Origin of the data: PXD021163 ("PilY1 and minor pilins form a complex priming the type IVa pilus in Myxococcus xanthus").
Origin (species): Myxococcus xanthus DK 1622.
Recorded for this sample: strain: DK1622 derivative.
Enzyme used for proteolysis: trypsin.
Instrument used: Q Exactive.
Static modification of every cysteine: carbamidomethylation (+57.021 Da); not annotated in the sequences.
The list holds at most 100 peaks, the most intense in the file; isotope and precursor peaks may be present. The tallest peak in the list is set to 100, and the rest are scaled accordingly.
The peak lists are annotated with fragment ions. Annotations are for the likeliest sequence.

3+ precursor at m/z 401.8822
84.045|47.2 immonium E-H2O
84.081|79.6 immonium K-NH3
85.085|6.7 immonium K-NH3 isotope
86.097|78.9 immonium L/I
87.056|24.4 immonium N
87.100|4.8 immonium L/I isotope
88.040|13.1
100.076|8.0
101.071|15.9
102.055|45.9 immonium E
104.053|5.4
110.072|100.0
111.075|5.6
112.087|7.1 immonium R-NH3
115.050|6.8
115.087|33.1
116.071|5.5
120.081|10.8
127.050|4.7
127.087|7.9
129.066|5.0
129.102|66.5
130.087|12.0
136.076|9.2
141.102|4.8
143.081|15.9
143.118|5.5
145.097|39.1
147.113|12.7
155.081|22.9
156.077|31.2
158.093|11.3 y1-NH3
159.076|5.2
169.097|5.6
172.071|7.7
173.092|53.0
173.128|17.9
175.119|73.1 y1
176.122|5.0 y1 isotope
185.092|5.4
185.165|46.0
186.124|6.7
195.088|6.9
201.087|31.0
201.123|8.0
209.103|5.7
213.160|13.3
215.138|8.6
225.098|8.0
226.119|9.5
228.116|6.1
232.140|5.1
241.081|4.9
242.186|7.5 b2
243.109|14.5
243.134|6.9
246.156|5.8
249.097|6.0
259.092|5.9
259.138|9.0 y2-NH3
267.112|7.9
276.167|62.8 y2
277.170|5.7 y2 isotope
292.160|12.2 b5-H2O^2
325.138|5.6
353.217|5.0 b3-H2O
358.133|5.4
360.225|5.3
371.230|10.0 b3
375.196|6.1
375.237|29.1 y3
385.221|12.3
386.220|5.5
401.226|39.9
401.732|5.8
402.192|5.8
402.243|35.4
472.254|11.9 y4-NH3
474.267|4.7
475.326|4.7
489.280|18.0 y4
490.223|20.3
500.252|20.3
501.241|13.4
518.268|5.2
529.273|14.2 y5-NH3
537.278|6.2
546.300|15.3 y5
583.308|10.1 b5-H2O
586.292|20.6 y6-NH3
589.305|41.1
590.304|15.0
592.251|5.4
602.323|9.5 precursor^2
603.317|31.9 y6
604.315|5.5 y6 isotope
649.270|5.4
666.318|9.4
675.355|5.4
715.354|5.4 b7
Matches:
- KLEETGGNVTR (firm, 99%)
Mods: none
Elemental formula: C49H86N16O19
Calculated monoisotopic mass: 1202.6255 Da
Mass error: -0.6 ppm
Bond coverage: 8 of 10
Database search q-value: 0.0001
Protein: Sigma-54 dependent DNA-binding response regulator (MXAN_3555, Q1D6H5)
Protein's organism: Myxococcus xanthus
Stretches of unproven order: K1-L2, E4-T5